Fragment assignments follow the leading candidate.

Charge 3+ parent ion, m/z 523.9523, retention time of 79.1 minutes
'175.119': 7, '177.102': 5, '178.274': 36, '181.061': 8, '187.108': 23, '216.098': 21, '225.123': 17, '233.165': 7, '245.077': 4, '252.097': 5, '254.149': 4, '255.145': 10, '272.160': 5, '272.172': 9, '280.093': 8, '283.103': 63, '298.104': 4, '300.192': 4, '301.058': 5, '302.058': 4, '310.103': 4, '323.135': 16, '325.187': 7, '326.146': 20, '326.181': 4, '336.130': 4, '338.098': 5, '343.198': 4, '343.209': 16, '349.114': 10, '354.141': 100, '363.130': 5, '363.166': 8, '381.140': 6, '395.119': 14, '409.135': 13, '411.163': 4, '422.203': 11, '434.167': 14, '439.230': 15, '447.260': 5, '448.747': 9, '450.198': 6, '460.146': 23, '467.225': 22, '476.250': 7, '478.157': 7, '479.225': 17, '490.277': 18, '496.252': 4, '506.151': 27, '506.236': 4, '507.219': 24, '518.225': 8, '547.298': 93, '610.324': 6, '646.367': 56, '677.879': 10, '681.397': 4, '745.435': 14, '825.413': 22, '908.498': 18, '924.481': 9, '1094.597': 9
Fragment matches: 175.119 y1, 272.172 y2, 343.209 y3, 490.277 y4, 547.298 y5, 646.367 y6, 745.435 y7, 908.498 y8, 1094.597 y9, 677.879 y11 2+, 216.098 b2, 363.166 b3, 476.250 b4, 825.413 b6, 924.481 b7, 255.145 y2-NH3, 326.181 y3-NH3, 447.260 internal FLK(+58.01), 610.324 internal FLK(+58.01)Y
Putative peptide: SQFLK(+58.01)YVVGFAPR
Certainty: leaning, 75%
Other candidates: -

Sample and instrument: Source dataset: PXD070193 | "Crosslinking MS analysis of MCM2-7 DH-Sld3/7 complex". Sample: Saccharomyces cerevisiae. Conditions of this sample: run type: fraction series; material: purified MCM2-7 double hexamer-Sld3/Sld7 protein complex; treatment: BS3 crosslinking; dose: 5 mM BS3; extract: tryptic peptides, size exclusion enriched crosslinked peptides; fraction: SEC fraction 10. Digestion of the proteins employed trypsin. MS instrument: Orbitrap Fusion Lumos.